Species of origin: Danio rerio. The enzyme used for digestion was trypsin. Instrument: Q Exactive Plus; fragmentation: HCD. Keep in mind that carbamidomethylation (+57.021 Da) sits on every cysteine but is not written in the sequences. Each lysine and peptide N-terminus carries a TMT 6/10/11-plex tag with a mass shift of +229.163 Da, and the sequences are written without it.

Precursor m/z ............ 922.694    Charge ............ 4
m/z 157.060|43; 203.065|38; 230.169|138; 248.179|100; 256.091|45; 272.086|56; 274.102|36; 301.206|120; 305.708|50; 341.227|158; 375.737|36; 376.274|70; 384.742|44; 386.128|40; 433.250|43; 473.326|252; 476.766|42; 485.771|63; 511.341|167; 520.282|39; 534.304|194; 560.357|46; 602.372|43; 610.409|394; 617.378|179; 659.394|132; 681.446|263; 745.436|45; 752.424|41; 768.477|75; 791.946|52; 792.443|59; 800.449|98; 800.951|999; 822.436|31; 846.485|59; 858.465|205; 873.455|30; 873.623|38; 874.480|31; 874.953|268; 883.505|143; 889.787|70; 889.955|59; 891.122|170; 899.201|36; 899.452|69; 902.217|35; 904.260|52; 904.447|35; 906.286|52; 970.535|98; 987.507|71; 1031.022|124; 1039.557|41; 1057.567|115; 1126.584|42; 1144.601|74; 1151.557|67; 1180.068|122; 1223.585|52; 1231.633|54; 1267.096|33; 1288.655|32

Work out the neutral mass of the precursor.
The calculation (m/z − 1.00728) × 4 returns 3686.747 Da.

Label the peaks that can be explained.
internal SD (203.065); cleaved tag (230.169); internal ASD-H2O (256.091); internal ASD (274.102); b1 (301.206); y1 (376.274); y2 (473.326); b3 (511.341); y11+++ (534.304); y3 (560.357); y7++ (602.372); b4 (610.409); y4 (617.378); y8++ (659.394); b5 (681.446); y5 (745.436); y10++ (752.424); b6 (768.477); y11-H2O++ (791.946); y11-NH3++ (792.443); y11++ (800.951); y6 (846.485); y12++ (858.465); b7 (883.505); b8 (970.535); y14++ (987.507); y15++ (1031.022); b9-H2O (1039.557); b9 (1057.567); b10-H2O (1126.584); b10 (1144.601); y18-H3PO4++ (1151.557); y19-H3PO4++ (1180.068); y20-H3PO4++ (1223.585); b11 (1231.633); y21-H3PO4++ (1267.096); b12 (1288.655)

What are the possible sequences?
1. APLVASDSSSSGGS(+79.97)DSEEDPGENKTQGSPK - 0.85
2. APLVASDSSSSGGSDS(+79.97)EEDPGENKTQGSPK - 0.15

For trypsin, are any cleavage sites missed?
1: after K24.

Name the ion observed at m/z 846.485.
mz=846.485; ion=y6; description=the last 6 residues (TQGSPK), charge 1+

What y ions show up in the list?
y1, y2, y3, y4, y5, y6, y7, y8, y10, y11, y12, y14 and y15.

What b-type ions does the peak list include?
b1, b3, b4, b5, b6, b7, b8, b9, b10, b11 and b12.